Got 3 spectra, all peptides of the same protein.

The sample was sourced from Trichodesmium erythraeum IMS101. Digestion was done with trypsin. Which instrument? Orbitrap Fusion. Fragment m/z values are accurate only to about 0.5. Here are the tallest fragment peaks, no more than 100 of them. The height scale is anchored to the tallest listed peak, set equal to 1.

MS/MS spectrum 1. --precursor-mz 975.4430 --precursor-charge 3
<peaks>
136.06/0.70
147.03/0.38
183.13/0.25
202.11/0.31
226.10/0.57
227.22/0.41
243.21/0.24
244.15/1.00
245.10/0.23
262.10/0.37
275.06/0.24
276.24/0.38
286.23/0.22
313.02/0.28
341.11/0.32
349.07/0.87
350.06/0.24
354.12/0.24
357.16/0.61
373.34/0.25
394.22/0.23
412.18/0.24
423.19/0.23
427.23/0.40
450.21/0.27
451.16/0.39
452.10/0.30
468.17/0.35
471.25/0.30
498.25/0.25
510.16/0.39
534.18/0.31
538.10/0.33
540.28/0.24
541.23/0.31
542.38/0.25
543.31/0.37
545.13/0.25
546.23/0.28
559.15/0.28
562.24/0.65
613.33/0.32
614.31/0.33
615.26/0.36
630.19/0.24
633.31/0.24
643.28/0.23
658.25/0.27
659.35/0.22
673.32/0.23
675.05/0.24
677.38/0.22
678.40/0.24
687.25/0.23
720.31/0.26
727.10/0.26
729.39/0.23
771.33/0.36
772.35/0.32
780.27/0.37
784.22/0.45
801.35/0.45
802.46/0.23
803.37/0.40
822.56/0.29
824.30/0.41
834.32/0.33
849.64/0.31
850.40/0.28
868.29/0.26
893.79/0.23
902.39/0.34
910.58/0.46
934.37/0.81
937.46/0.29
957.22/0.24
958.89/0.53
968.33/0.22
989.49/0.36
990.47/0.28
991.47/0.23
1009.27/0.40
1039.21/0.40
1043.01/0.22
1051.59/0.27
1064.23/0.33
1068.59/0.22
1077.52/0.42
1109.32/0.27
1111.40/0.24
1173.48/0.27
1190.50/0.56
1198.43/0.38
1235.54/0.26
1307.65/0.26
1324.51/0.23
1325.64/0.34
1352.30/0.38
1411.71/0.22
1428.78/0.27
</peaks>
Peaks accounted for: y1+ +K at 147.03, y2+ +P at 244.15, y3+ +L at 357.16, y4+ +N at 471.25, y6+ +AA at 613.33, y8+ +GM at 801.35, y9+ +T at 902.39, y10+ +S at 989.49, y12+ +NS at 1190.50, y20++ at 1077.52, b2+ +FN at 262.10, b3+ +S at 349.07, b5+ +FF at 643.28, b6+ +Q at 771.33, b16++ at 968.33, y2-H2O+ at 226.10, y12-NH3+ at 1173.48, y20-H2O++ at 1068.59, b9-NH3+ at 1111.40, b10-NH3+ at 1198.43, b7-NH3+ or b14++ at 868.29, imm(Y) at 136.06, b3+ M+1 at 350.06, y8+ M+1 at 802.46, y10+ M+1 at 990.47
Best match: FNSFFQNQDSVEYQNSSTGMAANLPK
Confidence in the match: 99%

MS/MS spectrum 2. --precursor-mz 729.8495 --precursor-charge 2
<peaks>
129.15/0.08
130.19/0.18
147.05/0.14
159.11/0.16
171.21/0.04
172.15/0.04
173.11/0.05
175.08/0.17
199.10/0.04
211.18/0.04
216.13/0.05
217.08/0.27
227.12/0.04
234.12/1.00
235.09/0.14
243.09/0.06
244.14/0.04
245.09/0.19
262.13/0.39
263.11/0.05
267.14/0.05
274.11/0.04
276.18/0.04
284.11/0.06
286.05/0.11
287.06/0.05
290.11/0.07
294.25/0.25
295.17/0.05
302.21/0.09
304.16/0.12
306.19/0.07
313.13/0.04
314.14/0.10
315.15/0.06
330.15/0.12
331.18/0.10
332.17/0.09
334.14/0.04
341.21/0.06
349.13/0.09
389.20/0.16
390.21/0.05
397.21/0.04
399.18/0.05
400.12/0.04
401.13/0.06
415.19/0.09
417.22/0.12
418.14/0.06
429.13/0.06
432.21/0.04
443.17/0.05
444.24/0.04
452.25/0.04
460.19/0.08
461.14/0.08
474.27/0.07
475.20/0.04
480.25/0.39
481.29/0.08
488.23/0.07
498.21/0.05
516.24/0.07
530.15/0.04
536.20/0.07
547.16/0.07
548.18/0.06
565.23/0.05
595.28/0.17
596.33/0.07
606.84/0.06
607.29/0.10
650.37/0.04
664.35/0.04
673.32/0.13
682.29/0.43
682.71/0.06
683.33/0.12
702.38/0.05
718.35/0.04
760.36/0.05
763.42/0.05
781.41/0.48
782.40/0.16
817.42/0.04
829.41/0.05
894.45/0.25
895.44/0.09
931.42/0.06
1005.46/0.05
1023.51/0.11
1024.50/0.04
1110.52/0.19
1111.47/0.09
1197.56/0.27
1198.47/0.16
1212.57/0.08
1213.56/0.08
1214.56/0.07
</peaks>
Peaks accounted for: y1+ +K at 147.05, y2+ +F at 294.25, y3+ +W at 480.25, y4+ +D at 595.28, y5+ +S at 682.29, y6+ +V at 781.41, y7+ +I at 894.45, y8+ +E at 1023.51, y9+ +S at 1110.52, y10+ +S at 1197.56, y11++ +F at 673.32, b2+ +NF at 262.13, b3+ +S at 349.13, b5+ +SE at 565.23, y1-H2O+ at 129.15, y2-H2O+ at 276.18, y6-H2O+ at 763.42, y8-H2O+ at 1005.46, b2-NH3+ at 245.09, b5-H2O+ at 547.16, b7-NH3+ at 760.36, a2+ at 234.12, imm(W) at 159.11, y3+ M+1 at 481.29, y4+ M+1 at 596.33, y6+ M+1 at 782.40, y7+ M+1 at 895.44, y8+ M+1 at 1024.50, y9+ M+1 at 1111.47, y10+ M+1 at 1198.47
Best match: NFSSEIVSDWFK
Confidence in the match: 99%

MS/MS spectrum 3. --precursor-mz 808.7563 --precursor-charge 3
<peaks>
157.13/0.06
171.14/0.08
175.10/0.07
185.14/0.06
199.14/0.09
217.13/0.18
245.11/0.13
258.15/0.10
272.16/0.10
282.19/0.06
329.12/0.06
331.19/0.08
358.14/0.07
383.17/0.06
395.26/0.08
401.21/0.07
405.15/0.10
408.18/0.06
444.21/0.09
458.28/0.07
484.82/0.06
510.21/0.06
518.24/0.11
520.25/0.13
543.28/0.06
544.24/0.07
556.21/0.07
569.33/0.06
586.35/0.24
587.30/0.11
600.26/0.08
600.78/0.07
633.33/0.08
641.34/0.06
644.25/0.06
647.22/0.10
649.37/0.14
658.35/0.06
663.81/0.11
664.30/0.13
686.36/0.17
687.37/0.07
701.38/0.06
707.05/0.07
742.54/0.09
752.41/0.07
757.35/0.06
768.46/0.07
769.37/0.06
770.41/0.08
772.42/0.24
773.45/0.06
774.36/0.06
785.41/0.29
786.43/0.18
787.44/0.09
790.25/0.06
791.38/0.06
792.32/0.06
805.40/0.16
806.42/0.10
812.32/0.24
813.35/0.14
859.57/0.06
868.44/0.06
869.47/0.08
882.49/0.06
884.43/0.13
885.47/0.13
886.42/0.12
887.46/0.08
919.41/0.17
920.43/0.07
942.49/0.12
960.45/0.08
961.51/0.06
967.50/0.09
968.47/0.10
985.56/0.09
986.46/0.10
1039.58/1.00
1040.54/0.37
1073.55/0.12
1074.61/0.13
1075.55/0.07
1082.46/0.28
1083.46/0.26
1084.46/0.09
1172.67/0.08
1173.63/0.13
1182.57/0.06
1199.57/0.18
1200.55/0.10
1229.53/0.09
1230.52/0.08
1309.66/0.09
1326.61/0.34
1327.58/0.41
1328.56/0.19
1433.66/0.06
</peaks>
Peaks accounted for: y3+ +EEK at 405.15, y4+ +L at 518.24, y5+ +E at 647.22, y7+ +GT at 805.40, y8+ +N at 919.41, y9+ +Y at 1082.46, y10+ +F at 1229.53, y11+ +P at 1326.61, y11++ at 664.30, b3+ +ISK at 329.12, b4+ +E at 458.28, b6+ +EV at 686.36, b7+ +V at 785.41, b8+ +V at 884.43, b9+ +T at 985.56, y2-H2O+ at 258.15, y18-H2O++ at 1039.58, b5-H2O+ at 569.33, b7-NH3+ at 768.46, b9-H2O+ at 967.50, b9-NH3+ at 968.47, a6+ at 658.35, b6+ M+1 at 687.37, b7+ M+1 at 786.43, y7+ M+1 at 806.42, y8+ M+1 at 920.43, y10+ M+1 at 1230.52
Best match: ISKEEVVVTIPFYNGTELEEK
Confidence in the match: 99%

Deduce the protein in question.
DUF3153 domain-containing protein (Tery_1147, Q116R5).

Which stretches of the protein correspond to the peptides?
NFSSEIVSDWFK (49-60), ISKEEVVVTIPFYNGTELEEK (76-96), FNSFFQNQDSVEYQNSSTGMAANLPK (97-122).

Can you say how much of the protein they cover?
A total of 59 of 248 residues (24%).